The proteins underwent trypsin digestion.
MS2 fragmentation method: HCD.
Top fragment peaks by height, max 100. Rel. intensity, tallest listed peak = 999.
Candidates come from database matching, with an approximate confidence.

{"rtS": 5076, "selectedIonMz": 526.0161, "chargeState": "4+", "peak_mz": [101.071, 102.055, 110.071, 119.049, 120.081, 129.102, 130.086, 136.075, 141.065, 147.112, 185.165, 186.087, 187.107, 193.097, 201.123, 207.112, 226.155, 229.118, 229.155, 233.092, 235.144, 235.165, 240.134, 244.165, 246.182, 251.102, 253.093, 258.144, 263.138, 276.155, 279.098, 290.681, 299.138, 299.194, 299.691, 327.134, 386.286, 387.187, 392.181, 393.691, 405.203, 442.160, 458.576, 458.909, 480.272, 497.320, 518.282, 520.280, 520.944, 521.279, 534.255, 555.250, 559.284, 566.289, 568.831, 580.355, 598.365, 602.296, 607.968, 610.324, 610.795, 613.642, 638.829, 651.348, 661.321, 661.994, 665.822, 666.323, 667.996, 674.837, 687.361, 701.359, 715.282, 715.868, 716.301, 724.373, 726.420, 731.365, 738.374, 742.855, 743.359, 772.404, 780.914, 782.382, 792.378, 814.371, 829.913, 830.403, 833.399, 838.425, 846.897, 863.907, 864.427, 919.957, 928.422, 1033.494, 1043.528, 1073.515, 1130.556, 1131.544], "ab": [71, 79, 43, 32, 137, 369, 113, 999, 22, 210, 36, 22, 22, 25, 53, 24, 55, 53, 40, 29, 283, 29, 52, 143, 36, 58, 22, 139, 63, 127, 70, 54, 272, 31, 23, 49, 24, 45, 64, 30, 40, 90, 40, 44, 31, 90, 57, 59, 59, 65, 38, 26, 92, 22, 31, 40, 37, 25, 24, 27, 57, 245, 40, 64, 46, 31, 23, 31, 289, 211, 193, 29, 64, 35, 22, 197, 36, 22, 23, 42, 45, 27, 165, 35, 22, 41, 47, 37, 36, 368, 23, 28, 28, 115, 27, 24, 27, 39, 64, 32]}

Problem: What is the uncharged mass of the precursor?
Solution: By the relation M = (m/z − 1.00728) × 4, M is 2100.035 Da.

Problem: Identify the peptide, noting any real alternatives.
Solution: VYYDLVKERSSQDLEEK
How sure: confident, 99%

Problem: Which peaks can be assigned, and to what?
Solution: 101.07 = Q immonium | 102.06 = E immonium | 129.10 = y_1-H2O | 130.09 = y_1-NH3 | 136.08 = Y immonium | 147.11 = y_1 | 201.12 = internal-DL-CO | 229.12 = internal-DL | 235.14 = a_2 | 251.10 = internal-YD-CO | 258.14 = y_2-H2O | 263.14 = b_2 | 276.16 = y_2 | 279.10 = internal-YD | 299.14 = internal-YY-CO | 327.13 = internal-YY | 387.19 = y_3-H2O | 392.18 = internal-YDL | 442.16 = internal-YYD | 518.28 = y_4 | 520.94 = y_13+++ | 521.28 = y_13+++ 13C | 559.28 = y_14+++ | 566.29 = b_14+++ | 610.80 = y_10++ | 613.64 = y_15+++ | 666.32 = y_11-NH3++ | 668.00 = y_16+++ | 674.84 = y_11++ | 724.37 = y_12++ | 743.36 = y_6-H2O | 772.40 = y_13-NH3++ | 780.91 = y_13++ | 829.91 = y_14-NH3++ | 838.43 = y_14++ | 919.96 = y_15++ | 1073.52 = y_9-H2O

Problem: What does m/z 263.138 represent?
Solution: At m/z 263.138: b_2, corresponding to the first 2 residues (VY), charge 1+.

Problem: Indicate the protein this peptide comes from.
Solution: 2-oxoglutarate dehydrogenase-like, mitochondrial (OGDHL, Q9ULD0), residues 894 to 910.

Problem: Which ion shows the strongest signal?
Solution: m/z 136.075, ion Y immonium, the immonium ion of tyrosine.

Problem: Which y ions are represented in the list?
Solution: y1, y2, y4, y10, y11, y12, y13, y14, y15 and y16.